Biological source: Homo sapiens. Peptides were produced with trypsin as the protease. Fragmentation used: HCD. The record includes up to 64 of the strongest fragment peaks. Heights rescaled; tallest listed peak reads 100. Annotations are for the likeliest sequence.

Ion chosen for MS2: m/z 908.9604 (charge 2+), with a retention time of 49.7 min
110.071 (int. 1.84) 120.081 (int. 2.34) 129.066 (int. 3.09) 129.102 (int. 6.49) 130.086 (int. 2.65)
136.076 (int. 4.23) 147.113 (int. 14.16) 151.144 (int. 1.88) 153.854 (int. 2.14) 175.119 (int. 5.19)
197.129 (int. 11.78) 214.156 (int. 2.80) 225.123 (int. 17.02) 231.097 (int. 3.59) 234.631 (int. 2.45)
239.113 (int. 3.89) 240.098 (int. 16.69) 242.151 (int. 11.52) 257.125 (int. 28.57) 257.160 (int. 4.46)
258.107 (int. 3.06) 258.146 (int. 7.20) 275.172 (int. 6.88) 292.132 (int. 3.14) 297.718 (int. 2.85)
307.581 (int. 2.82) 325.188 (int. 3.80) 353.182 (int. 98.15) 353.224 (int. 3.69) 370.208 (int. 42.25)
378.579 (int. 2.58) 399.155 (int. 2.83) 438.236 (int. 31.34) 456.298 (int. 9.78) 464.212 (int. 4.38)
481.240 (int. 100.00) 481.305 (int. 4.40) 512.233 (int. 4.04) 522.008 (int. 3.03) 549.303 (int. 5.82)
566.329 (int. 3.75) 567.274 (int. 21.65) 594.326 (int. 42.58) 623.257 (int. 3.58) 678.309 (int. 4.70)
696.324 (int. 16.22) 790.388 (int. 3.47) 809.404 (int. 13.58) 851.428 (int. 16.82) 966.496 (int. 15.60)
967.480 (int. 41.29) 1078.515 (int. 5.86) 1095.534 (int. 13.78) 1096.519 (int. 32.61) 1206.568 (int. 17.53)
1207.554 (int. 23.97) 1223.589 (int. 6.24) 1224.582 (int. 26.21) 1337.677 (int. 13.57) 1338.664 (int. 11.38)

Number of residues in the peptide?
Number of residues: 15.

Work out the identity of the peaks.
y1-H2O 129.102, y1-NH3 130.086, imm. Y 136.076, y1 147.113, a2 197.129, LQ-CO internal 214.156, b2 225.123, QE-H2O internal 240.098, LQ internal 242.151, QQ internal 257.125, y2-H2O 257.160, QE internal 258.107, y2-NH3 258.146, y2 275.172, YQ internal 292.132, a3 325.188, b3 353.182, LQQ internal 370.208, y3 438.236, b4-NH3 464.212, b4 481.240, a5 566.329, y4 567.274, b5 594.326, y5-NH3 678.309, b7 851.428, y8 966.496, y9-NH3 1078.515, y9 1095.534, y10-NH3 1206.568, y10 1223.589

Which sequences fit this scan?
(-17.03)-QLQQLQEGTLQEYQK 99%